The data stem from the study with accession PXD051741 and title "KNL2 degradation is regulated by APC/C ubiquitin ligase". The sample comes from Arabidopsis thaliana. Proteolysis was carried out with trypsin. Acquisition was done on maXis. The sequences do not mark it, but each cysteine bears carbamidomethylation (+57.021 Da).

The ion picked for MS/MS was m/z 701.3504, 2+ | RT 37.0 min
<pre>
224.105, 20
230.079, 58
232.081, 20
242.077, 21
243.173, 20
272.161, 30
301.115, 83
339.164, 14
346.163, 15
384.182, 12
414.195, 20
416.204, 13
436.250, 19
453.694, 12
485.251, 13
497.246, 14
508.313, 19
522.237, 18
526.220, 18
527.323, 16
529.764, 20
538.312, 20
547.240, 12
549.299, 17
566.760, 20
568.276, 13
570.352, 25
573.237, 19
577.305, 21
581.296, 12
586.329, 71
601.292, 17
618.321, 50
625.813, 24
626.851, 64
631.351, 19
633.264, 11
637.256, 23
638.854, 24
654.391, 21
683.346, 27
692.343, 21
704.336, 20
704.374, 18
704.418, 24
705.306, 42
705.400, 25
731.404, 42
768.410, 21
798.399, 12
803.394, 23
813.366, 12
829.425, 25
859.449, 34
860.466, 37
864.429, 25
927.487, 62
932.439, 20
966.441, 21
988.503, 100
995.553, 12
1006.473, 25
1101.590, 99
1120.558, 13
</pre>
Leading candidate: NDALEQLNTVER
Confidence in the match: 99%
Not ruled out: none in contention
Modifications: none
Bond coverage: 5 of 11
Annotated peaks: 988.503 (y8), 1101.590 (y9), 301.115 (b3), 230.079 (b2), 618.321 (y5), 731.404 (y6), 692.343 (parent-H2O(2+)), 414.195 (b4), 526.220 (b5-NH3), 601.292 (y5-NH3)